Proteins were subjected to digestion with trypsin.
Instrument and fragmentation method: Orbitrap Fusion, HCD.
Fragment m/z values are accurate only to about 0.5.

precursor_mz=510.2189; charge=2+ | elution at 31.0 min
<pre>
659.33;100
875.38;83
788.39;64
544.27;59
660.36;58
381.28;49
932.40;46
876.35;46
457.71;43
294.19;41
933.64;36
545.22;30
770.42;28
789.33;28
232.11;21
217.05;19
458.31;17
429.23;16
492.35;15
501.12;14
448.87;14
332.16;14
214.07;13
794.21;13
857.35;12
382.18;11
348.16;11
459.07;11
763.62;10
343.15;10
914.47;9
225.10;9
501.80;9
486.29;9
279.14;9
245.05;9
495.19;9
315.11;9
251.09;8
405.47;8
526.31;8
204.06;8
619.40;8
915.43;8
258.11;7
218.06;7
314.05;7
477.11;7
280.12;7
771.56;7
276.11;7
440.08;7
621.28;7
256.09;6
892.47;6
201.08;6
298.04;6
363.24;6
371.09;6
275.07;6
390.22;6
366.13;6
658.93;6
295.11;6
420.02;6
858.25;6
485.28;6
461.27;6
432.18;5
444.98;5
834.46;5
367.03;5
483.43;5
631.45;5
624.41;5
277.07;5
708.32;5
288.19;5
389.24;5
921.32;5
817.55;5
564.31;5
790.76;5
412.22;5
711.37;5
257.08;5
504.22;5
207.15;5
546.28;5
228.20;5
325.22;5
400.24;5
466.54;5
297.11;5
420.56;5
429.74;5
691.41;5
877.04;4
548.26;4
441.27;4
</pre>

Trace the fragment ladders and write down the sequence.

The precursor ion (m/z 510.2189, charge 2+) has a neutral mass of 1018.423 Da.

Here is the y series, read from the C-terminus and starting from water plus a proton (19.018):
y2 294.19: +275.17 = maybe F + K/Q, or K/Q + M(+15.99); order not shown
y3 381.28: +87.09 = S
y4 544.27: +162.99 = Y
y5 659.33: +115.06 = D
y6 788.39: +129.06 = E
y7 875.38: +86.99 = S
y8 932.40: +57.02 = G
Step from the final y ion to the whole peptide (MH+): 87.03 = S

Sequence with mass gaps: SGSEDYS[gap 275.17].

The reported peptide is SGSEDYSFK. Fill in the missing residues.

FK accounts for the 275.17 gap (calc. 275.163).
Total: 1018.424 Da calculated, 1018.423 Da from the precursor.

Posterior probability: 99%
Ions assigned:
a3 204.06
b3-H2O 214.07
b3 232.11
y2 294.19
b4-H2O 343.15
y3-H2O 363.24
y3 381.28
y3 M+1 382.18
p-H2O^2 501.12
y4-H2O 526.31
y4 544.27
b6-H2O 621.28
y5 659.33
b7-H2O 708.32
y6 788.39
y6 M+1 789.33
y7-H2O 857.35
y7-H2O M+1 858.25
y7 875.38
y7 M+1 876.35
y8 932.40